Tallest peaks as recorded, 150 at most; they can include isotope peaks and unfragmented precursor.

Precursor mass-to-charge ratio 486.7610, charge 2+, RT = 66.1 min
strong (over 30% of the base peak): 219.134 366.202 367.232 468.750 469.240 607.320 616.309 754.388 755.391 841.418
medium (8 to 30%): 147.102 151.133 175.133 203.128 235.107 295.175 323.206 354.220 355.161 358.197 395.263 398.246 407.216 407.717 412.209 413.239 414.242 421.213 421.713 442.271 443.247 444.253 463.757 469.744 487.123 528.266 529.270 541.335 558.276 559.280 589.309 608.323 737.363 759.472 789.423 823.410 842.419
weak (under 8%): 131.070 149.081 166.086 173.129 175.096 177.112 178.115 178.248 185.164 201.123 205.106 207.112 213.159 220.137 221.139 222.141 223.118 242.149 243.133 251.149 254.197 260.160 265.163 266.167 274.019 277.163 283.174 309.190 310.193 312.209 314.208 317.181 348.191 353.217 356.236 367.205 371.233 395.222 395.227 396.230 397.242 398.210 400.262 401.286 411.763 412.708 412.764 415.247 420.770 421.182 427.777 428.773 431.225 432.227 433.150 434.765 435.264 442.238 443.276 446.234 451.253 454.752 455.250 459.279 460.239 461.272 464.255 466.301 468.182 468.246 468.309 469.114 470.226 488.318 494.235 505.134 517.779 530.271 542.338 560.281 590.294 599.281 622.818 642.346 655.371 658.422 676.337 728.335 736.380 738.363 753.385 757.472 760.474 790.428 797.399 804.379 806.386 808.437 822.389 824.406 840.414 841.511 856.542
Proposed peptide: QHDLIFSL - fairly high, 95%
Modifications: none; Calculated monoisotopic mass: 971.5076 Da; Backbone bonds with an ion: 4 of 7; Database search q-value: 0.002; Protein: Hypoxia-inducible factor 1-alpha (HIF1A, Q16665); Position in protein: 347-354; Taxon: Homo sapiens; Stretches of unproven order: Q1-L4
Annotation:
219.134  y2
366.202  y3
494.235  b4
607.320  b5
754.388  b6
841.418  b7
421.213  b7(2+)
201.123  y2-H2O
348.191  y3-H2O
461.272  y4-H2O
589.309  b5-H2O
590.294  b5-NH3
736.380  b6-H2O
737.363  b6-NH3
823.410  b7-H2O
412.209  b7-H2O(2+)
220.137  y2+i
367.205  y3+i
412.708  b7-H2O(2+)+i
421.713  b7(2+)+i
608.323  b5+i
738.363  b6-NH3+i
755.391  b6+i
824.406  b7-H2O+i
842.419  b7+i
Apparently also in the isolation window: SILEDPPSI, charge 2, m/z 485.76; its peaks: b3 314.208, y4 413.239, b4 443.247, y5 528.266, b5 558.276

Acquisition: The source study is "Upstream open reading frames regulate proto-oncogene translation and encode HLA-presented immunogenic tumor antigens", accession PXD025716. The biological source of the sample is Homo sapiens. Sample details: material: CD34-enriched hematopoietic progenitor cells from mobilized blood; clinical group: benign (no hematological malignancy); extract: HLA class I peptides (W6/32 immunoaffinity); method: nano-LC-MS/MS, Orbitrap Fusion Lumos, CID, positive. The experiment did not involve protease digestion of the sample. Peptides were fragmented with CID.